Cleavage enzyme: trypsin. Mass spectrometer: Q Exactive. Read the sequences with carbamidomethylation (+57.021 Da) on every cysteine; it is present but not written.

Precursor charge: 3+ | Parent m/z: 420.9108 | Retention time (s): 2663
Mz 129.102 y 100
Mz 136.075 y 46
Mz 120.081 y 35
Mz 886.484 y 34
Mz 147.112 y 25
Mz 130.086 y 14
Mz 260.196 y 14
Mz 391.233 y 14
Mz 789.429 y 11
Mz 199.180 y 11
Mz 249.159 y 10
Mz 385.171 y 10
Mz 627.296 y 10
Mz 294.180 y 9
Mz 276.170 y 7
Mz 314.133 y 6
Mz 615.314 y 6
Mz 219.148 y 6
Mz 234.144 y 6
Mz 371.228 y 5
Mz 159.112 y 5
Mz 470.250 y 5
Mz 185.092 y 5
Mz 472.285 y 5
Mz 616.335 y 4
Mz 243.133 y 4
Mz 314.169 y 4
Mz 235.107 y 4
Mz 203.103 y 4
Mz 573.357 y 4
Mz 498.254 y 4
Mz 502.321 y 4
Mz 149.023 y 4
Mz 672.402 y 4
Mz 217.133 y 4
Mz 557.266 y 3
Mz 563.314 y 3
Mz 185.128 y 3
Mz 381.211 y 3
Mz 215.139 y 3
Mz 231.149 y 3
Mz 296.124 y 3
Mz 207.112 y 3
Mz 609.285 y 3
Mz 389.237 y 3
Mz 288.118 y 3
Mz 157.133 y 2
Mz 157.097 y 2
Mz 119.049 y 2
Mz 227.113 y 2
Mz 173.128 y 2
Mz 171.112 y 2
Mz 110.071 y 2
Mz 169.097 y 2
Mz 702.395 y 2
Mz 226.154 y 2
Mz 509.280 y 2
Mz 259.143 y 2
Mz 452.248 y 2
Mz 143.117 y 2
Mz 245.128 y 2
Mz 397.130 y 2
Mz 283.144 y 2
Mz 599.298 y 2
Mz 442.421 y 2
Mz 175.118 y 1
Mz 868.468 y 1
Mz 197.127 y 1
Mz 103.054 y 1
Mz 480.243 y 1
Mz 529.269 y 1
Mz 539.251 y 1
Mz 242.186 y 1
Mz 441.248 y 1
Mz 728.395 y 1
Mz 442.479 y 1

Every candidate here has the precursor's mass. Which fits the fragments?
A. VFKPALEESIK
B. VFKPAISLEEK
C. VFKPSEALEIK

C, i.e. VFKPSEALEIK. Matched b and y ions: 5 for A, 5 for B and 9 for C.

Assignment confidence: 0.99
Interpreted peaks:
m/z 129.102: y1-H2O
m/z 120.081: immonium F
m/z 886.484: y8
m/z 147.112: y1
m/z 130.086: y1-NH3
m/z 260.196: y2
m/z 789.429: y7
m/z 385.171: int(PSEA)
m/z 627.296: int(PSEALE)
m/z 314.133: int(PSE)
m/z 219.148: a2
m/z 371.228: y3-H2O
m/z 472.285: b4
m/z 314.169: int(EAL)
m/z 573.357: y5
m/z 498.254: int(PSEAL)
m/z 502.321: y4
m/z 296.124: int(PSE-H2O)
m/z 389.237: y3
m/z 288.118: int(SEA)
m/z 702.395: y6
m/z 868.468: y8-H2O
m/z 242.186: y2-H2O
Likely co-fragmented peptide: IIYAFSK/2 at m/z 421.24, with y2 234.144, y3 381.211, y4 452.248, y5 615.314, y6 728.395